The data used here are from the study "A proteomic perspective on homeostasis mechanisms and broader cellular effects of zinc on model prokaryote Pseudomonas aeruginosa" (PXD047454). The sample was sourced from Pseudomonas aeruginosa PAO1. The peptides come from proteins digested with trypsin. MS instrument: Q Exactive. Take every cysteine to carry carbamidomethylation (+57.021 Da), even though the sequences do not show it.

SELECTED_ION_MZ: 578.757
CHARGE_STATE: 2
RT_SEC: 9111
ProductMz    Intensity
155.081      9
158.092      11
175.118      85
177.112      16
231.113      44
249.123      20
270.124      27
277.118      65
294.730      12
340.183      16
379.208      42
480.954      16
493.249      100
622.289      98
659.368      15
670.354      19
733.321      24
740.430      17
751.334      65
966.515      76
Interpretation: (-17.03)-QFFEENGFR (prob. 99%)
Elemental formula: C54H69N13O16
Backbone bonds with an ion: 5 of 8
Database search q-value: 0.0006
From protein: Outer membrane protein assembly factor BamC (PA1011, Q9I4W2)
Position in protein: 120-128
Neutral mass: 1155.499 Da
Order not shown by the fragments: Q1-F3, G7-F8
Identified fragments:
y1-NH3: 158.09
y1: 175.12
a2: 231.11
internal-FE-CO: 249.12
internal-FE: 277.12
y3: 379.21
y4: 493.25
y5: 622.29
y6-H2O: 733.32
y6: 751.33